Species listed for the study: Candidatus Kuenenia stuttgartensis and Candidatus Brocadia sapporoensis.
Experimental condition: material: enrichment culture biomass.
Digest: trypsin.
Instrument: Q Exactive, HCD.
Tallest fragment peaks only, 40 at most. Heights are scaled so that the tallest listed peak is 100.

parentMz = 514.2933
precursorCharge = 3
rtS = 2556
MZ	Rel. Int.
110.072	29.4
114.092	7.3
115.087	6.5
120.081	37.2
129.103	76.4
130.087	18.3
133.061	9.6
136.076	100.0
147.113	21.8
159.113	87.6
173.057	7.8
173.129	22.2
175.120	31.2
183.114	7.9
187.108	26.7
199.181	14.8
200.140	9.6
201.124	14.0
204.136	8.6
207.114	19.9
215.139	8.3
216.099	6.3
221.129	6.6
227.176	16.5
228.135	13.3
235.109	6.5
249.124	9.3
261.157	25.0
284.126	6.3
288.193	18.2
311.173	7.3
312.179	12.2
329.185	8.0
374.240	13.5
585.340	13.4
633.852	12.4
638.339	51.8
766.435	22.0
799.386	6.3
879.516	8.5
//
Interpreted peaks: 175.120 [y1 +R]; 312.179 [y2 +H]; 638.339 [y6]; 766.435 [y7 +K]; 879.516 [y8 +I]; 187.108 [b2 +SV]; 159.113 [a2]; 311.173 [internal-LNT-H2O]; 329.185 [internal-LNT]; 110.072 [H immonium]; 120.081 [F immonium]
Possible peptides:
#1 SVLNTFIKPTGAHR 0.90
Mods: none | Formula: C69H113N21O19 | Theoretical neutral mass: 1539.8522 Da | Cleavages seen: 6 of 13 | Neutral mass: 1539.858 Da | Order not fixed by the main ion series: S1-V2, L3-F6, P9-A12